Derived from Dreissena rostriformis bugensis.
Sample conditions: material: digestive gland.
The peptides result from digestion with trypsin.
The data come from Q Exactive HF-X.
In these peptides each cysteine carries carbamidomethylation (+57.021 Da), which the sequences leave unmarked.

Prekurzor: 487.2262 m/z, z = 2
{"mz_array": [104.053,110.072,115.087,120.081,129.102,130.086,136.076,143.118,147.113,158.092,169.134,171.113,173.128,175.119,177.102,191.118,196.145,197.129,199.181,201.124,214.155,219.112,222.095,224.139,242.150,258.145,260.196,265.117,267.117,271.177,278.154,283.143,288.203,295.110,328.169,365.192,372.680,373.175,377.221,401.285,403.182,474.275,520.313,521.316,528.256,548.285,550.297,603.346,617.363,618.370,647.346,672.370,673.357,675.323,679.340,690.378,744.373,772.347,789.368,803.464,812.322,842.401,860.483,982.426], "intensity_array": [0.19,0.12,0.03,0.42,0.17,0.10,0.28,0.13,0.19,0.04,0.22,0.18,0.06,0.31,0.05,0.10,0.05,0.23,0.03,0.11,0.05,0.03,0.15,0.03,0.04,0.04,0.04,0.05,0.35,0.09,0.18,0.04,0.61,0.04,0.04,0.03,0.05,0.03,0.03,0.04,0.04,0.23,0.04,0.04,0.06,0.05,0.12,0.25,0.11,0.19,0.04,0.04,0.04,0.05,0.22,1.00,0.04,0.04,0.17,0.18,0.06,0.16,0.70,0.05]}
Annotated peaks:
175.119  y1 +R
288.203  y2 +I
550.297  y4 +FD
679.340  y5 +E
842.401  y6 +Y
295.110  b2 +MY
158.092  y1-NH3
271.177  y2-NH3
267.117  a2
104.053  imm(M)
120.081  imm(F)
136.076  imm(Y)
Best match: MYEFDIR - 98%
Theoretical neutral mass: 972.4375 Da
Mass error: +0.4 ppm
Intensity explained: 32%
Backbone bonds with an ion: 5 of 6
Protein match: Sulfatase N-terminal domain-containing protein (DPMN_001133, A0A9D4MJI1)
Residues: 321-327
Neutral mass: 972.438 Da